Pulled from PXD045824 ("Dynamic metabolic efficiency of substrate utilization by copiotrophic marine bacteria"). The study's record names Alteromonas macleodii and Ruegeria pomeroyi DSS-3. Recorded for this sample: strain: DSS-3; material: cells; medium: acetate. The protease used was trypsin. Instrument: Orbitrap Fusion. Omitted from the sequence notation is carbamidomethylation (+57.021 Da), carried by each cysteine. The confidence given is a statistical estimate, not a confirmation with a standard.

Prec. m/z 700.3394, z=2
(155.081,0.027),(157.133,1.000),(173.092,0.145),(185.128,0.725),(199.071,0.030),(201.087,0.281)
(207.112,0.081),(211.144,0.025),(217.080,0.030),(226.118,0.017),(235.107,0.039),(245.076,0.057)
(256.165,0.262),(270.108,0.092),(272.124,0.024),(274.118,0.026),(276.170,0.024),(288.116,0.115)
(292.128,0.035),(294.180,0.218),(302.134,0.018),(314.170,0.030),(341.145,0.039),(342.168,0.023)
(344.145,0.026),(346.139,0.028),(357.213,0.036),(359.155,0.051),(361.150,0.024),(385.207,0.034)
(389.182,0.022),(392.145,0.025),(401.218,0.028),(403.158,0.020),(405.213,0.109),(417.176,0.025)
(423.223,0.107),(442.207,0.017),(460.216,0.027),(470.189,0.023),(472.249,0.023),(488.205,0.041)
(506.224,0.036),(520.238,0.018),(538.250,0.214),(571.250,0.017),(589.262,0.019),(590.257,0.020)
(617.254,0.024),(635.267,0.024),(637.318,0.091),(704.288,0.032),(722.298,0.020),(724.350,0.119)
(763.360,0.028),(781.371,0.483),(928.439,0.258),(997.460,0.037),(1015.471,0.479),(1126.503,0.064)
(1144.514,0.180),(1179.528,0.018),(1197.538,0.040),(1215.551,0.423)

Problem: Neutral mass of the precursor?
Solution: It comes to 1398.664 Da, via (m/z − 1.00728) × 2.

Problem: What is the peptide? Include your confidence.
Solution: AIAESFGSVDEFK
Probability correct: 0.99
Other contenders: none close

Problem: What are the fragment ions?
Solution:
mz,ion
157.133,a2
173.092,internal-AE-CO
185.128,b2
199.071,internal-ES-H2O
201.087,internal-AE
207.112,internal-SF-CO
217.080,internal-ES
235.107,internal-SF
245.076,internal-DE
256.165,b3
270.108,internal-AES-H2O
274.118,internal-SFG-H2O
276.170,y2-H2O
288.116,internal-AES
292.128,internal-SFG
294.180,y2
302.134,internal-SVD
314.170,internal-IAE
344.145,internal-VDE
357.213,a4
359.155,internal-GSVD
385.207,b4
392.145,internal-DEF
405.213,y3-H2O
423.223,y3
520.238,y4-H2O
538.250,y4
637.318,y5
724.350,y6
763.360,b8
781.371,y7
928.439,y8
997.460,y9-H2O
1015.471,y9
1126.503,y10-H2O
1144.514,y10
1197.538,y11-H2O
1215.551,y11

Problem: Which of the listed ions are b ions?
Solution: b2, b3, b4 and b8.